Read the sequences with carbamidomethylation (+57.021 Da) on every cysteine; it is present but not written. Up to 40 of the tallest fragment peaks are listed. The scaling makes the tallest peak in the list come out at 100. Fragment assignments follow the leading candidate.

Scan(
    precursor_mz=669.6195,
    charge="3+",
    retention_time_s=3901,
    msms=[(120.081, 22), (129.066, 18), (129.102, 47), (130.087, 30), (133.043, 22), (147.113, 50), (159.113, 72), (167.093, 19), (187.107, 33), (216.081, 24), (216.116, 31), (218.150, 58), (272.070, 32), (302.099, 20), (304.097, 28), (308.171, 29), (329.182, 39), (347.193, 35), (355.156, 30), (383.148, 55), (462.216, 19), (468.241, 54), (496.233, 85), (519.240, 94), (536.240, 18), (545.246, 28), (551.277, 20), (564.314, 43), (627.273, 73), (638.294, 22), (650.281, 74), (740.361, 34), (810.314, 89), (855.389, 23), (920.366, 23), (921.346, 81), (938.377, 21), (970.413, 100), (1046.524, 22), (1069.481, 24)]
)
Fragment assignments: 129.102 [y1-H2O], 130.087 [y1-NH3], 133.043 [Imm-C(cam)], 147.113 [y1], 218.150 [y2], 302.099 [internal-GDE], 304.097 [internal-MGD], 308.171 [internal-GHI], 329.182 [y3-H2O], 347.193 [y3], 355.156 [a4], 383.148 [b4], 462.216 [y4], 468.241 [a5], 496.233 [b5], 519.240 [y5], 627.273 [b6], 650.281 [y6], 740.361 [b7], 810.314 [y7], 855.389 [b8], 920.366 [y8-H2O], 921.346 [y8-NH3], 938.377 [y8], 970.413 [b9], 1069.481 [b10]
Best match: GMGHIMLDDVQCMGDEAK
Confidence in the match: near certain, 99%
Also possible: none found
Mass error: +0.0 ppm
Share of listed intensity explained: 75%
Cleavages seen: 14 of 17
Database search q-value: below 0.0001
Measured neutral mass: 2005.837 Da
Order not fixed by the main ion series: G1-H4

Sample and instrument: Origin (species): Mus musculus. The sample: material: prostate; treatment: untreated; time: 8 weeks. The peptides come from proteins digested with trypsin. Spectra were recorded on Q Exactive using HCD fragmentation.